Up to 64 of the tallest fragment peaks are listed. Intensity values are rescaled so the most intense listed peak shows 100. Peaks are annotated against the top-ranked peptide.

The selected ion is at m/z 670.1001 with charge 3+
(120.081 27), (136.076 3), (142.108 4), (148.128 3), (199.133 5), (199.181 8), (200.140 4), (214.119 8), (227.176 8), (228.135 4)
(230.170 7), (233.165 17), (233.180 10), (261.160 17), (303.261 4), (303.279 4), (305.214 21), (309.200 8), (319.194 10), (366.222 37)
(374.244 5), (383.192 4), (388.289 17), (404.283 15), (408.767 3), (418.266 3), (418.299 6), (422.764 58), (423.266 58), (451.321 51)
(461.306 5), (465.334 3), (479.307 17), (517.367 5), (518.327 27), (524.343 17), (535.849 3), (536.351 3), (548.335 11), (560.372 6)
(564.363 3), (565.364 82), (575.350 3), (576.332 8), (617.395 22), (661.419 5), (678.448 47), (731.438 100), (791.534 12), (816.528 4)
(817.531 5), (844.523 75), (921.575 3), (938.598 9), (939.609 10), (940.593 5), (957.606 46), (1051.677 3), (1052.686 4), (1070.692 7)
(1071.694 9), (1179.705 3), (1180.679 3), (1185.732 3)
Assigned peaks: 731.438: b4+, 565.364: y2+, 844.523: b5+, 451.321: y1+, 678.448: y3+, 957.606: b6+, 120.081: imm. F, 518.327: b2+, 617.395: b3+, 305.214: cleaved tag, 261.160: int. IF, 233.165: int. IF-CO, 404.283: b1+, 791.534: y4+, 548.335: y2-NH3+, 939.609: y5+ isotope, 938.598: y5+, 1071.694: b7+ isotope, 199.181: int. LL-CO, 227.176: int. LL, 214.119: int. NV, 1070.692: b7+, 661.419: y3-NH3+, 374.244: int. LIF, 816.528: a5+, 200.140: int. NL-CO, 228.135: int. NL, 1052.686: b7-H2O+, 921.575: y5-NH3+, 1051.677: y6+
Proposed sequence: [TMTpro]-VNVNLLIFLLNK[TMTpro] (99%)
Molecular formula: C83[13C]14H164N18[15N]4O22; Monoisotopic mass: 2007.2742 Da; Explained intensity: 66%; Bonds covered: 11 of 11; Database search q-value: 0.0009; Precursor neutral mass: 2007.278 Da

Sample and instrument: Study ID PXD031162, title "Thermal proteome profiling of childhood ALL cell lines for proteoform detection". Sample: Homo sapiens. Sample conditions: material: cells; health: childhood B cell precursor acute lymphoblastic leukemia; extract: soluble protein after heat treatment; fraction: 56. Proteins were cut into peptides with trypsin. Instrument: Q Exactive HF, HCD.